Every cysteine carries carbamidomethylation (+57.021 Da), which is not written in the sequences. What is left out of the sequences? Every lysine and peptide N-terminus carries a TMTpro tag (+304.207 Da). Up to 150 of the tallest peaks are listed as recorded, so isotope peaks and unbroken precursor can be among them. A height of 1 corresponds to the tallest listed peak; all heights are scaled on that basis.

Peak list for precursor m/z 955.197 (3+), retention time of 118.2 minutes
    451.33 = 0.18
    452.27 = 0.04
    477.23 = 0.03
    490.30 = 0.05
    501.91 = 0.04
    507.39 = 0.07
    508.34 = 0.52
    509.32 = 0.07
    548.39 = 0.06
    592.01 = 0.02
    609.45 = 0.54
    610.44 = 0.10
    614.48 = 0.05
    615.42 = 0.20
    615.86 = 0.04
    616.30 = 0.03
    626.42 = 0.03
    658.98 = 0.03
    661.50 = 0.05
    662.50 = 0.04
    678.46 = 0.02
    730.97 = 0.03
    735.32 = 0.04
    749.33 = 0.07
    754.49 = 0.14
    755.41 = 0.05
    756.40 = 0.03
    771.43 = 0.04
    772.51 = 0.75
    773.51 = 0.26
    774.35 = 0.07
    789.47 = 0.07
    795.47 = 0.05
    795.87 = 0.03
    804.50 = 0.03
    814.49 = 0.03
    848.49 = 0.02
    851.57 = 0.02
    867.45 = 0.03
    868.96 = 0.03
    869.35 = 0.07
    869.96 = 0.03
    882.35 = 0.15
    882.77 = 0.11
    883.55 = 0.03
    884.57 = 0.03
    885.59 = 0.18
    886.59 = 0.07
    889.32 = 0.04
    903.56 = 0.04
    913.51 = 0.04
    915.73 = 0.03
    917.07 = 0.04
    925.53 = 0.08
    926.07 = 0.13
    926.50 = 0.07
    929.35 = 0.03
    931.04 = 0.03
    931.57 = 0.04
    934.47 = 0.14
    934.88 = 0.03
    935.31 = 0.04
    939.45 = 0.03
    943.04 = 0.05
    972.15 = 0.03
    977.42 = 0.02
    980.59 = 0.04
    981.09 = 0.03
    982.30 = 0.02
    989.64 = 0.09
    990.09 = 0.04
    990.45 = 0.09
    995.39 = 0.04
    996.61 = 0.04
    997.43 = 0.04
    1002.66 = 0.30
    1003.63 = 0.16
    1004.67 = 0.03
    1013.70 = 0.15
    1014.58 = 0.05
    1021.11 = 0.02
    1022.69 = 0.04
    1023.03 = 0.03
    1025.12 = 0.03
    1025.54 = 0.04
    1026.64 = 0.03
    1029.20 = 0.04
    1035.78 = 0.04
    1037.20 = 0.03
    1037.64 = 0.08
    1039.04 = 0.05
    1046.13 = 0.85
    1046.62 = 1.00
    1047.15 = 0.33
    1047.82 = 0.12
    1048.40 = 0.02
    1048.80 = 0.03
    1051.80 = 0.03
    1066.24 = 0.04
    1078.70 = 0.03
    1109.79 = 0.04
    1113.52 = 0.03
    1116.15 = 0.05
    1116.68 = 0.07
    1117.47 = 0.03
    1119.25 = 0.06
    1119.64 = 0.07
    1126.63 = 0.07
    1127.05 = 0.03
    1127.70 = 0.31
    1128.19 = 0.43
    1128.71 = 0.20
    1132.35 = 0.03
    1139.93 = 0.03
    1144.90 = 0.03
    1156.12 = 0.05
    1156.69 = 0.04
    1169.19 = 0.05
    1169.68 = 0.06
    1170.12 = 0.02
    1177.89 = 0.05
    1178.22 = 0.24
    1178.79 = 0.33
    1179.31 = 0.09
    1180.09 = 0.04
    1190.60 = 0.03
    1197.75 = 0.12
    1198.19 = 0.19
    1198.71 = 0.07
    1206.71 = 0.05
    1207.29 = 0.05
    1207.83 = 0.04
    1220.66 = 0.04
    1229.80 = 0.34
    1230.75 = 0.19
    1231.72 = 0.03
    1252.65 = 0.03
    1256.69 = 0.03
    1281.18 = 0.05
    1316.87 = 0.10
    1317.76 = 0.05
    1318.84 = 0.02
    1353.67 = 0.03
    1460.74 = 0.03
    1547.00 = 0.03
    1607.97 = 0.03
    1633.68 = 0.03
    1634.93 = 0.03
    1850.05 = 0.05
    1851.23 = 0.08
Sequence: TAALQNVNISGSFELQLYTGK isolated at M+1 (confidence 60%) or TAALQNVNISGSFELQ[Deamidated]LYTGK (confidence 10%) or TAALQNVN[Deamidated]ISGSFELQLYTGK (confidence 5%) or something unlisted (confidence 25%)
Ion assignments (best match): 451.33 y(1)+ | 452.27 y(1)+ isotope | 508.34 y(2)+ | 509.32 y(2)+ isotope | 548.39 b(3)+ | 609.45 y(3)+ | 610.44 y(3)+ isotope | 615.42 b(9)++ | 661.50 b(4)+ | 754.49 y(4)-H2O+ | 755.41 y(4)-H2O+ isotope | 772.51 y(4)+ | 773.51 y(4)+ isotope | 789.47 b(5)+ | 885.59 y(5)+ | 903.56 b(6)+ | 931.04 y(14)++ | 989.64 b(16)++ | 1002.66 b(7)+ | 1003.63 b(7)+ isotope | 1013.70 y(6)+ | 1014.58 y(6)+ isotope | 1037.64 y(16)++ | 1046.13 b(17)++ | 1116.68 b(8)+ | 1126.63 y(7)+ | 1127.70 b(18)++ | 1178.22 b(19)++ | 1197.75 b(20)-H2O++ | 1229.80 b(9)+ | 1230.75 b(9)+ isotope | 1316.87 b(10)+ | 1317.76 b(10)+ isotope | 1547.00 y(11)+ | 1607.97 b(13)+ | 1850.05 b(15)+

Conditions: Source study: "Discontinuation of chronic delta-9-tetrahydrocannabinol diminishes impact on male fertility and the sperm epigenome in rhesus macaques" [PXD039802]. The sample was obtained from Macaca mulatta. Experimental condition: run type: fraction series; material: seminal fluid; mixed conditions: pre-THC, moderate THC, heavy THC and post-discontinuation samples plus pooled reference. Proteolytic enzyme: trypsin. The data come from Orbitrap Fusion. Fragment m/z values are accurate only to about 0.5.